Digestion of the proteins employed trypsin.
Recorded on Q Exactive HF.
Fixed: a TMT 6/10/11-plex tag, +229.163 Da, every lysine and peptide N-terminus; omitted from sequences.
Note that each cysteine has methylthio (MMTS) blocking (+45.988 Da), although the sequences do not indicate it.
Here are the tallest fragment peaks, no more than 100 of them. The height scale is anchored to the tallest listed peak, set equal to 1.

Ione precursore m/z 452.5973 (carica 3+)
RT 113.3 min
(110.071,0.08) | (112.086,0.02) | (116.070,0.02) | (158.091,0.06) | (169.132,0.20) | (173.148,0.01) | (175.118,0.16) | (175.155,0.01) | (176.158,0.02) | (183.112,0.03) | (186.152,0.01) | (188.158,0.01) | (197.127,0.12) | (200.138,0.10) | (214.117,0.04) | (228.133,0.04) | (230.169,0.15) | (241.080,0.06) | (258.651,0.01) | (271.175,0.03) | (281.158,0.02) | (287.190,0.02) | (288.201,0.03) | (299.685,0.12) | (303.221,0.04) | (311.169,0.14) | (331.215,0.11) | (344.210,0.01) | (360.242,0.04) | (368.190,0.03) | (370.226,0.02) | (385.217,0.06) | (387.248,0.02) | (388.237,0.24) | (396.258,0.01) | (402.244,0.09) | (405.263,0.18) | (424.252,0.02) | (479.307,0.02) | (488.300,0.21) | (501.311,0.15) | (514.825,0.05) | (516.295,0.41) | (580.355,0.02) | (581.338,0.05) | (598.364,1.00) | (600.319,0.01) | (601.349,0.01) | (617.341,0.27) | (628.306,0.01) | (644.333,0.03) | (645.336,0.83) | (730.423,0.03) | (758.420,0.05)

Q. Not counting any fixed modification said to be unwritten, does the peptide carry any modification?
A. No, none.

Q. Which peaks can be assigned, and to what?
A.
175.12 → y1
288.20 → y2
402.24 → y3
501.31 → y4
598.36 → y5
299.69 → y5²⁺
331.22 → b1
388.24 → b2
516.30 → b3
645.34 → b4
758.42 → b5
158.09 → y1-NH3
271.18 → y2-NH3
385.22 → y3-NH3
581.34 → y5-NH3
370.23 → b2-H2O
628.31 → b4-NH3
303.22 → a1
360.24 → a2
488.30 → a3
617.34 → a4
730.42 → a5
169.13 → internal PV-CO
197.13 → internal PV
200.14 → internal NL-CO
214.12 → internal VN
228.13 → internal NL
311.17 → internal PVN
424.25 → internal IPVN
112.09 → imm(R-NH3)
230.17 → tag ion

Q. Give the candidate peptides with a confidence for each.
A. TGQEIPVNLR - 0.99

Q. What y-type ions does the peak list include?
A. y1, y2, y3, y4 and y5.

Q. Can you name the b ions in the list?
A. b1, b2, b3, b4 and b5.

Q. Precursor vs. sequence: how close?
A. Referenced to the computed m/z of 452.5997, the error is -5.2 ppm.

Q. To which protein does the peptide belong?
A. Cytosolic non-specific dipeptidase (Cndp2, Q9D1A2, Mus musculus), residues 150 to 159 (shared; other genes: 1).